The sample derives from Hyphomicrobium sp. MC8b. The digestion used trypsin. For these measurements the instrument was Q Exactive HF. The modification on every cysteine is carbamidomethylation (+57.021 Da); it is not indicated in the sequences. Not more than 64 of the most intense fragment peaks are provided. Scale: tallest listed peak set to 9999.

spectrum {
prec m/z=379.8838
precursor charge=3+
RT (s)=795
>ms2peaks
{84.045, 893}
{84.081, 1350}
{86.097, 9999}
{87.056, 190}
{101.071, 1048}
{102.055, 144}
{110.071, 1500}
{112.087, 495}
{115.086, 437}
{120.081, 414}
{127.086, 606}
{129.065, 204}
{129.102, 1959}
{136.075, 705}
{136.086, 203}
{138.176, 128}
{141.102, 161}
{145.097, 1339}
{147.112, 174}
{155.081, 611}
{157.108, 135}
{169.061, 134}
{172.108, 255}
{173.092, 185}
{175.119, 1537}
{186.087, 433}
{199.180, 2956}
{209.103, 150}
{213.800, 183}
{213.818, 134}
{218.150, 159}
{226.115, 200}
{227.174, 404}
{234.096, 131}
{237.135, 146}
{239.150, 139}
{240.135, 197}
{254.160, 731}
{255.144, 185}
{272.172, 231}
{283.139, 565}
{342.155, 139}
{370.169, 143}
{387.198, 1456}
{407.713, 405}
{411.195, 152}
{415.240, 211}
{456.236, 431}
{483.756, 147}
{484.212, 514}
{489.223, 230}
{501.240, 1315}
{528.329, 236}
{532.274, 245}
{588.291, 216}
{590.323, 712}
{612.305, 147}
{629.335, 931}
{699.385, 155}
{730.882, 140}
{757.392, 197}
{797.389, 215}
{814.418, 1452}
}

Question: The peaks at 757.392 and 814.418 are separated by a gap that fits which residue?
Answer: The step is 57.026; glycine (G) has residue mass 57.021 and matches it.

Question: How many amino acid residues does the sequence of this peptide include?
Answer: Residue count: 10.

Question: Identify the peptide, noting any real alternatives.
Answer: {"LLPGQKNPRD": "firm"}

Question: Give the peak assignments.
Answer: 387.198 = y3; 501.240 = y4; 629.335 = y5; 757.392 = y6; 814.418 = y7; 407.713 = y7²⁺; 456.236 = y8²⁺; 227.174 = b2; 370.169 = y3-NH3; 484.212 = y4-NH3; 612.305 = y5-NH3; 797.389 = y7-NH3; 199.180 = a2; 127.086 = PG-CO internal; 155.081 = PG internal; 186.087 = GQ internal; 254.160 = PR internal; 283.139 = PGQ internal; 84.045 = immonium Q-NH3; 84.081 = immonium K-NH3; 86.097 = immonium L/I; 87.056 = immonium N; 101.071 = immonium Q; 112.087 = immonium R-NH3

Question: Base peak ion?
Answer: m/z 86.097 represents immonium L/I, namely the immonium ion of leucine or isoleucine.